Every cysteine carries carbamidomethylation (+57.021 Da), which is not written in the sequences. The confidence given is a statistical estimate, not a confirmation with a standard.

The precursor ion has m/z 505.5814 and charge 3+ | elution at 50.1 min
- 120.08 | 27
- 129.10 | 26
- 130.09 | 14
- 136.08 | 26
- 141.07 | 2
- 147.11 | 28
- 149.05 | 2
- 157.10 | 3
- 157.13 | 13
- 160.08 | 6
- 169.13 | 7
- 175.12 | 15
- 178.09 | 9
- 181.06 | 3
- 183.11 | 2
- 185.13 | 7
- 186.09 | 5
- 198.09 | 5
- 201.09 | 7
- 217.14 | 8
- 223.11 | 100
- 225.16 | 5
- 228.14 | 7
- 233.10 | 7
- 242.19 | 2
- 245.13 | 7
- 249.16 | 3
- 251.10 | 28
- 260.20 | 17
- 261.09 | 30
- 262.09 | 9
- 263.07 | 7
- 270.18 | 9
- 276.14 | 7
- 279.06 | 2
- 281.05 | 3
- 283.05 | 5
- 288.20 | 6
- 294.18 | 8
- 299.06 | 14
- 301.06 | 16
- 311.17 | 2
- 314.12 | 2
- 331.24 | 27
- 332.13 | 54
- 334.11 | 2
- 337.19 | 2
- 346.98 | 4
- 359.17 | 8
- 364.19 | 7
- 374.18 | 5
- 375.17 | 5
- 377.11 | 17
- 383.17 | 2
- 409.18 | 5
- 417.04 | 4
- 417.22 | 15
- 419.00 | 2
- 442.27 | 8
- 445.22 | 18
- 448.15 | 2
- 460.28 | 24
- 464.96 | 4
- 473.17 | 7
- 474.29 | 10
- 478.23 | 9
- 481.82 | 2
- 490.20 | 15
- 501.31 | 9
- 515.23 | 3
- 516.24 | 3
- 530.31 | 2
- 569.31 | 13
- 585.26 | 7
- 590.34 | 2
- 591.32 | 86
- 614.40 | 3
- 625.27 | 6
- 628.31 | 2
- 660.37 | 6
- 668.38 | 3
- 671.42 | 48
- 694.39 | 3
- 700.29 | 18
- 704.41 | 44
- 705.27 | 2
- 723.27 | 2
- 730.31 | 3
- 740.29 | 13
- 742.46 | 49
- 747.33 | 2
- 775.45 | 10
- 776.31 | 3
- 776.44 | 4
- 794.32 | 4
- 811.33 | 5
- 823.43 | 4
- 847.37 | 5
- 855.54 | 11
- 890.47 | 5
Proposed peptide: SYLNM[Oxidation]DAIMEAIK
Confidence: confident, 99%
Chemical formula: C65H107N15O22S2 | Calculated monoisotopic mass: 1513.7157 Da | Explained intensity: 62% | Bond coverage: 11 of 12 | Protein match: Propionyl-CoA carboxylase alpha chain, mitochondrial (PCCA, P05165) | Protein positions: 120-132 | Species: Homo sapiens | Neutral mass: 1513.722 Da | Order not fixed by the main ion series: S1-Y2
Fragment annotation: y1-H2O 129.10, y1-NH3 130.09, immonium Y 136.08, y1 147.11, int(AI-CO) 157.13, int(AI) 185.13, int(EA) 201.09, int(IM-CO) 217.14, a2 223.11, int(LN) 228.14, int(ME-CO) 233.10, y2-H2O 242.19, int(IM) 245.13, b2 251.10, y2 260.20, int(ME) 261.09, int(NM[Oxidation]) 262.09, int(M[Oxidation]D) 263.07, int(MEA-H2O) 314.12, y3 331.24, int(MEA) 332.13, int(M[Oxidation]DA) 334.11, b3 364.19, int(IME) 374.18, int(LNM[Oxidation]) 375.17, int(NM[Oxidation]D) 377.11, y4-H2O 442.27, int(AIME) 445.22, int(NM[Oxidation]DA) 448.15, y4 460.28, b4 478.23, int(LNM[Oxidation]D) 490.20, y5 591.32, b5 625.27, y6 704.41, b6-NH3 723.27, b6 740.29, b7-CH4SO 747.33, y7 775.45, b7 811.33, y8 890.47

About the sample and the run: The sample under study is from Homo sapiens. The digesting enzyme was trypsin. How were the ions fragmented? By HCD.